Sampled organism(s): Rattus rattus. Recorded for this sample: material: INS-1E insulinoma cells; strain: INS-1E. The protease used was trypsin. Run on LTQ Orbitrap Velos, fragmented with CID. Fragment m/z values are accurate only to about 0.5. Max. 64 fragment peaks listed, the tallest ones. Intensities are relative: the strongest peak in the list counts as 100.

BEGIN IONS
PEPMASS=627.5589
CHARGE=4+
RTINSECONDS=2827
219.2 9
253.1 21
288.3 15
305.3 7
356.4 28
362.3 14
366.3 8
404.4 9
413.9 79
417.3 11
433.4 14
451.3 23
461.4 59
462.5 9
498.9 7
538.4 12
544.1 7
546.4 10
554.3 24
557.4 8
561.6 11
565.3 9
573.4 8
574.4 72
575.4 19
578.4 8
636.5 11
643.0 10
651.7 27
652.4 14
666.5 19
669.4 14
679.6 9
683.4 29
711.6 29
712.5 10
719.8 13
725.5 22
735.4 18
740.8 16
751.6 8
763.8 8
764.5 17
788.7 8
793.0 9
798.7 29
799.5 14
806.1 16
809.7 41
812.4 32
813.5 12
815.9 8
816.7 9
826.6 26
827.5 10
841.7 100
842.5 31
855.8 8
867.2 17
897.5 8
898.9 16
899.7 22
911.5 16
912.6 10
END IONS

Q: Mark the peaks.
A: 288.3 y2, 417.3 y3, 554.3 y4, 683.4 y5, 812.4 y6, 911.5 y7, 793.0 y12^2, 841.7 y13^2, 898.9 y14^2, 362.3 b1, 461.4 b2, 574.4 b3, 356.4 b4^2, 826.6 b5, 413.9 b5^2, 544.1 b7^2, 725.5 b10^2, 557.4 b3-NH3, 643.0 b9-H2O^2, 433.4 a2, 546.4 a3, 711.6 y11^2 or b4, 575.4 b3 13C, 813.5 y6 13C, 827.5 b5 13C, 912.6 y7 13C

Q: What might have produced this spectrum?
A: [iTRAQ8plex]-GVIHDPYSEFM[Oxidation]VEEHELR - secure, 99%

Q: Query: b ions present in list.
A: b1, b2, b3, b4, b5, b7 and b10.

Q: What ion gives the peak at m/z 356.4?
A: m/z 356.4 = b4^2; the first 4 residues (GVIH), charge 2+.

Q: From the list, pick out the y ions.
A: y2, y3, y4, y5, y6, y7, y12, y13 and y14.

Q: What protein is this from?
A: Gamma-tubulin complex component (Tubgcp2, A6HXD6, Rattus norvegicus), residues 398 to 415; number of other genes with the same peptide: 1.